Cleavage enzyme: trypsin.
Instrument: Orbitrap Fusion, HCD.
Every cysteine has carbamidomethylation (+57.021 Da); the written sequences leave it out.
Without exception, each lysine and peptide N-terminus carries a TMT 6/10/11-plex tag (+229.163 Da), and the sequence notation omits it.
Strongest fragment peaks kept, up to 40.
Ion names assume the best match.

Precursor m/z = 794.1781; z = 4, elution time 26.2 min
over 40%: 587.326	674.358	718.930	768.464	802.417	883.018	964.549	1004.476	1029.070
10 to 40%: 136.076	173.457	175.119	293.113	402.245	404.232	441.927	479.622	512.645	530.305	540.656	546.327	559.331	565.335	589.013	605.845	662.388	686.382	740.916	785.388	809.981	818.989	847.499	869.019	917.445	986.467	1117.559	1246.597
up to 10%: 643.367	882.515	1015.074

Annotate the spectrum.
Imm-Y 136.076
y1+ 175.119
int(YE) 293.113
y4+ 402.245
b6+++ 404.232
b7+++ 441.927
b8+++ 479.622
b9+++ 512.645
y6+ 530.305
b10+++ 546.327
b11+++ 565.335
y7+ 587.326
b12+++ 589.013
b6++ 605.845
b13+++ 643.367
b7++ 662.388
y8+ 674.358
b14+++ 686.382
b8++ 718.930
b9++ 768.464
y9-NH3+ 785.388
y9+ 802.417
b10-H2O++ 809.981
b10++ 818.989
b11++ 847.499
b12++ 883.018
y10+ 917.445
b13++ 964.549
y11-H2O+ 986.467
y11+ 1004.476
b14++ 1029.070
y12+ 1117.559
y13+ 1246.597

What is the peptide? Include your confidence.
  EEIHKDLLVTGAYEISDQSGGAGGLR 99%

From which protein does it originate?
Transmembrane emp24 domain-containing protein 10 (TMED10, P49755), residues 46 to 71.

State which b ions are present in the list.
b6, b7, b8, b9, b10, b11, b12, b13 and b14.

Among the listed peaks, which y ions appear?
y1, y4, y6, y7, y8, y9, y10, y11, y12 and y13.